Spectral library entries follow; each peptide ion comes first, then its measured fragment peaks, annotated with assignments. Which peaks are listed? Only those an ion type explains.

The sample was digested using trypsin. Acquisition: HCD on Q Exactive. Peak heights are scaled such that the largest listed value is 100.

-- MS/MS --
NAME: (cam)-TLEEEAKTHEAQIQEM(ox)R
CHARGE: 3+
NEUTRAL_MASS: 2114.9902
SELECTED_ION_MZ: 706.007
MZ, Intensity, annotation
101.072, 17, imm Q
102.056, 12, imm E
110.072, 20, imm H
112.088, 4, imm R-NH3
131.082, 42, a1+
158.093, 25, y1-NH3+
159.077, 5, b1+
175.119, 31, y1+
244.166, 100, a2+
254.151, 4, b2-H2O+
258.158, 10, y2-CH4SO+
272.161, 19, b2+
322.154, 7, y2+
401.205, 5, b3+
515.261, 7, y4-CH4SO+
579.260, 10, y4+
628.343, 6, y5-CH4SO+
692.343, 8, y5+
697.360, 9, y12-CH4SO++
700.339, 4, precursor-NH3+++
729.366, 7, y12++
756.397, 5, y6-CH4SO+
820.404, 5, y6+
827.439, 11, y7-CH4SO+
858.409, 8, b7+
890.926, 17, y15-CH4SO++
891.432, 26, y7+
913.917, 4, y15-H2O++
914.405, 7, y15-NH3++
922.927, 19, y15++
947.477, 6, y16-CH4SO++
956.480, 11, y8-CH4SO+
979.461, 4, y16++
1020.479, 5, y8+
1093.540, 9, y9-CH4SO+
1157.547, 6, y9+
1194.597, 9, y10-CH4SO+
1258.561, 4, y10+
Probability: 0.85